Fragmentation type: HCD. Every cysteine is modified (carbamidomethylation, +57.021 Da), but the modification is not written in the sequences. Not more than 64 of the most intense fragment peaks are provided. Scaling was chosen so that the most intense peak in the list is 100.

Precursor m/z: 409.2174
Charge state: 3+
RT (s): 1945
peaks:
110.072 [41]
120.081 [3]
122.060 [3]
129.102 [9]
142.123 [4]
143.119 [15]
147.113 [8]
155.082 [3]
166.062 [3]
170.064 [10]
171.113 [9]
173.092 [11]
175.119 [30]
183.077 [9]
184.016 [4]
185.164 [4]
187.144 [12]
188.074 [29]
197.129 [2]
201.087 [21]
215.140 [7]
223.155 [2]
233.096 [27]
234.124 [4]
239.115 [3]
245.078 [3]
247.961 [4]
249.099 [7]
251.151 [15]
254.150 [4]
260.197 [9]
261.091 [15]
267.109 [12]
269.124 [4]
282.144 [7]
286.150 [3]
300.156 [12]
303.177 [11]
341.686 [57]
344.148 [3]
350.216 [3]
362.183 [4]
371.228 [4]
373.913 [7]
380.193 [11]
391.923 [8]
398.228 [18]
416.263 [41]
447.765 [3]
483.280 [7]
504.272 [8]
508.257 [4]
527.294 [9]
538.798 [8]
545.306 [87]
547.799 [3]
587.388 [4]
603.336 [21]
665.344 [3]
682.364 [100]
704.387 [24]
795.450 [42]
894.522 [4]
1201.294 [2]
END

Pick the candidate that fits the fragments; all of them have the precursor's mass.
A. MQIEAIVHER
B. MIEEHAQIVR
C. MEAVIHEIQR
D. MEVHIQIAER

Option: C; peptide: MEAVIHEIQR.

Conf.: near certain
Fragment annotation: [(110.072, "imm H"), (143.119, "int(AV-CO)"), (171.113, "int(AV)"), (173.092, "int(EA-CO)"), (175.119, "y1"), (183.077, "int(EA-H2O)"), (201.087, "int(EA)"), (223.155, "int(IH-CO)"), (233.096, "a2"), (239.115, "int(HE-CO)"), (249.099, "int(HE-H2O)"), (251.151, "int(IH)"), (261.091, "b2"), (267.109, "int(HE)"), (282.144, "int(EAV-H2O)"), (286.150, "y2-NH3"), (300.156, "int(EAV)"), (303.177, "y2"), (341.686, "y5 2+"), (362.183, "int(IHE-H2O)"), (380.193, "int(IHE)"), (398.228, "y6 2+"), (416.263, "y3"), (447.765, "y7 2+"), (483.280, "y8 2+"), (527.294, "y4-H2O"), (538.798, "y9-H2O 2+"), (545.306, "y4"), (547.799, "y9 2+"), (665.344, "y5-NH3"), (682.364, "y5"), (795.450, "y6"), (894.522, "y7")]